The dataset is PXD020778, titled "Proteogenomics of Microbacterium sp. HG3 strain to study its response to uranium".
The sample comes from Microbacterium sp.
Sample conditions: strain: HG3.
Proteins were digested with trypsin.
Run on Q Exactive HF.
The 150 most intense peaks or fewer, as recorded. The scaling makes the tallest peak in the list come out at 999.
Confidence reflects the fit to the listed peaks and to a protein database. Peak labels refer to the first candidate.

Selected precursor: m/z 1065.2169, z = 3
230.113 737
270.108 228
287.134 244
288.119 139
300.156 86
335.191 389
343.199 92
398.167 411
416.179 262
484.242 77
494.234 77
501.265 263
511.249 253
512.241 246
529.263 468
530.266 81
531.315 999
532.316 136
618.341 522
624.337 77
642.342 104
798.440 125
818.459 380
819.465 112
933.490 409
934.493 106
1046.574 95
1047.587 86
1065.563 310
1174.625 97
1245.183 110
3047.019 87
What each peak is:
230.113,internal TQ
270.108,b3-H2O
288.119,b3
335.191,y3
343.199,internal TQI
398.167,b4-H2O
416.179,b4
501.265,a5
511.249,b5-H2O
512.241,b5-NH3
529.263,b5
530.266,b5 isotope
531.315,y5
532.316,y5 isotope
618.341,y6
624.337,b6-H2O
642.342,b6
798.440,b8
818.459,y8
819.465,y8 isotope
933.490,y9
934.493,y9 isotope
1046.574,y10
1047.587,y10 isotope
1174.625,y11
Interpretation: GETQILGVTTLNM[Oxidation]LKM[Oxidation]EQQIDSLSPVTSK
Est. probability: 90%
Next best: none found
Mods: oxidation on M13 and oxidation on M16; Formula: C135H233N35O49S2; Calculated mass: 3192.6258 Da; Precursor mass error: +1.0 ppm; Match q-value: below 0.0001; Protein match: Polyribonucleotide nucleotidyltransferase (pnp, A0A4Y4B6L8); Order not shown by the fragments: G1-T3, G7-V8, T9-Q18, S22-L23, P25-V26, T27-K29